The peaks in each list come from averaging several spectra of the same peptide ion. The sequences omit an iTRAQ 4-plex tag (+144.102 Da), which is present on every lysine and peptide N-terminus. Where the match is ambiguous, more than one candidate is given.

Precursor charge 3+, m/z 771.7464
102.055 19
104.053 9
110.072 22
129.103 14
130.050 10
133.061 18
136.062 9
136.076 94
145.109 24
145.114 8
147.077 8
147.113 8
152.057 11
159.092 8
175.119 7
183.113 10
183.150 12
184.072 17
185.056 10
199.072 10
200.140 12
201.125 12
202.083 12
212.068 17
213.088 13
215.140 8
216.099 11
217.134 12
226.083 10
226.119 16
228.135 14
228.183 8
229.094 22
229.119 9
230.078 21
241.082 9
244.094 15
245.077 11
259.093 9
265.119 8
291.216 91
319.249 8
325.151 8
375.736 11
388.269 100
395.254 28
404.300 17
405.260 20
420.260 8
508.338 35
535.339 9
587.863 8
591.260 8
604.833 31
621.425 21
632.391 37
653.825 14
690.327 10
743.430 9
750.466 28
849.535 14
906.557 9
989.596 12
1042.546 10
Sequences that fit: {"LHIIEVGTPPT(ph)GNQPFPK": "70%", "LHIIEVGT(ph)PPTGNQPFPK": "25%"}
Same sequence; the site is what is uncertain.
Fragment assignments (first sequence):
| m/z | ion |
|---|---|
| 291.22 | y1 |
| 388.27 | y2 |
| 535.34 | y3 |
| 632.39 | y4 |
| 653.83 | y10 2+ |
| 395.25 | b2 |
| 508.34 | b3 |
| 621.43 | b4 |
| 750.47 | b5 |
| 375.74 | b5 2+ |
| 849.54 | b6 |
| 906.56 | b7 |
| 743.43 | y5-NH3 |
| 604.83 | y10-H3PO4 2+ |
| 989.60 | b8-H2O |
| 201.13 | internal EV-CO |
| 226.12 | internal QP |
| 229.12 | internal EV |
| 102.06 | E immonium |
| 110.07 | H immonium |
| 145.11 | tag ion |

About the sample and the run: Species: Plasmodium falciparum. Which fragmentation method? HCD.